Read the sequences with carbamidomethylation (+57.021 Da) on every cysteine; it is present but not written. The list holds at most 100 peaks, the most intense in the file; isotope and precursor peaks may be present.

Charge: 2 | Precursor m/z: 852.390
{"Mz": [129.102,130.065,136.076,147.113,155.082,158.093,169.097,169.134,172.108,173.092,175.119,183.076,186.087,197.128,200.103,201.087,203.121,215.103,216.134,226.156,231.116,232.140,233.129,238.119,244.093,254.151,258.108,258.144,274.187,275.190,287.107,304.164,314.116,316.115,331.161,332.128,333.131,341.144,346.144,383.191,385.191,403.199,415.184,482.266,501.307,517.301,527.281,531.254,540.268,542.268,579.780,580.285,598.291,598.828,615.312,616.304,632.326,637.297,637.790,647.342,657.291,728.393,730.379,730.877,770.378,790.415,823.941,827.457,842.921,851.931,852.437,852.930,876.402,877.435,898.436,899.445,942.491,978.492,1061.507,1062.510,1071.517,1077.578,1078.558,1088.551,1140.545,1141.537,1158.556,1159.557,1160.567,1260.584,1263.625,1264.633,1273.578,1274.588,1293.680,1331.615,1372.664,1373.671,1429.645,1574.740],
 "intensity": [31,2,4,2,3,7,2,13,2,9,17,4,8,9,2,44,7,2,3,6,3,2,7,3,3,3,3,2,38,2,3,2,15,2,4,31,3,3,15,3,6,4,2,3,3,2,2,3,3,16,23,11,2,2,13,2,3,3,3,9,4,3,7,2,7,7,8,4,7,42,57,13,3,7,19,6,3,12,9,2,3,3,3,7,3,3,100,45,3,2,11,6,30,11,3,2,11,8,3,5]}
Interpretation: EAMVDPYGALDTHER [0.99]
Modified residues: none; Molecular formula: C72H110N20O26S; Intensity explained: 53%; Bonds covered: 12 of 14; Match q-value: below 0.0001; Protein match: Glycosyl transferase, group 2 family protein (MXAN_4619, Q1D3I6); Location: 665-679; Species: Myxococcus xanthus; Observed mass: 1702.765 Da; Residues the ladder does not order: G8-A9, T12-H13
Marked peaks: 136.08 -> Imm-Y, 158.09 -> y1-NH3, 173.09 -> a2, 175.12 -> y1, 183.08 -> b2-H2O, 201.09 -> b2, 203.12 -> int(MV-CO), 215.10 -> int(VD), 231.12 -> int(MV), 304.16 -> y2, 314.12 -> b3-H2O, 332.13 -> b3, 333.13 -> b3 isotope, 346.14 -> int(MVD), 531.25 -> y9^2, 542.27 -> y4, 579.78 -> y10^2, 580.29 -> y10^2 isotope, 637.30 -> y11^2, 657.29 -> y5, 770.38 -> y6, 898.44 -> y8, 899.45 -> y8 isotope, 1061.51 -> y9, 1062.51 -> y9 isotope, 1140.55 -> y10-H2O, 1141.54 -> y10-NH3, 1158.56 -> y10, 1159.56 -> y10 isotope, 1160.57 -> y10 2nd isotope, 1273.58 -> y11, 1274.59 -> y11 isotope, 1372.66 -> y12, 1373.67 -> y12 isotope, 1574.74 -> y14
Further peaks fit a co-eluting peptide: DGAPVGEVTSGTMGPTVK (2+, m/z 851.92): 147.11 -> y1, 244.09 -> b3, 341.14 -> b4, 501.31 -> y5, 790.42 -> y8, 978.49 -> y10, 1263.63 -> y13

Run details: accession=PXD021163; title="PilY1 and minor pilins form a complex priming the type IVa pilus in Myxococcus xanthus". Biological source: Myxococcus xanthus DK 1622. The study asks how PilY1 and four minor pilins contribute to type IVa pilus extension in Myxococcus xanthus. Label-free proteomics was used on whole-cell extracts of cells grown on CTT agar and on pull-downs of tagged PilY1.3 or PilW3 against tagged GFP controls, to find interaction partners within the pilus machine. Enzyme: trypsin. Acquisition instrument: Q Exactive.